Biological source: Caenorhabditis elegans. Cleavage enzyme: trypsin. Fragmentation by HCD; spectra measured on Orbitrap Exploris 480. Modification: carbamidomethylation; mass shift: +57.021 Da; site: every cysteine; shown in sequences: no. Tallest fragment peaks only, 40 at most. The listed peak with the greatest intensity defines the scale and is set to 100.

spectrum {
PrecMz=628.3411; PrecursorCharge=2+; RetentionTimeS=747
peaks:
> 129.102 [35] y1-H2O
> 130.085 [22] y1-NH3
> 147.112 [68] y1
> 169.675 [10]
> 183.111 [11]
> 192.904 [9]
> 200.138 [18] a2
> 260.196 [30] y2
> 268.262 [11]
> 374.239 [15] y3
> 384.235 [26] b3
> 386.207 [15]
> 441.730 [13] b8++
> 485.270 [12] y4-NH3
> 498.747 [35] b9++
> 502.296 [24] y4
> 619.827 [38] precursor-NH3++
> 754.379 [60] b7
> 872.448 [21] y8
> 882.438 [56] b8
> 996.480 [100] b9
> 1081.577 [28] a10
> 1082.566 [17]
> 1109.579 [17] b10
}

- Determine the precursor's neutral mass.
  Mass (neutral) 1254.668 Da, computed as (m/z − 1.00728) × 2.

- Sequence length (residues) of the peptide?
  Length: 11 residues.

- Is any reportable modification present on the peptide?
  No, none.

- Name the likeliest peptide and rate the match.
  NIRPTGDQNIK
How sure: secure

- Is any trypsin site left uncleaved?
  None were missed.

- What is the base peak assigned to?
  The peak at m/z 996.480 is assigned to b9, which represents the first 9 residues (NIRPTGDQN), charge 1+.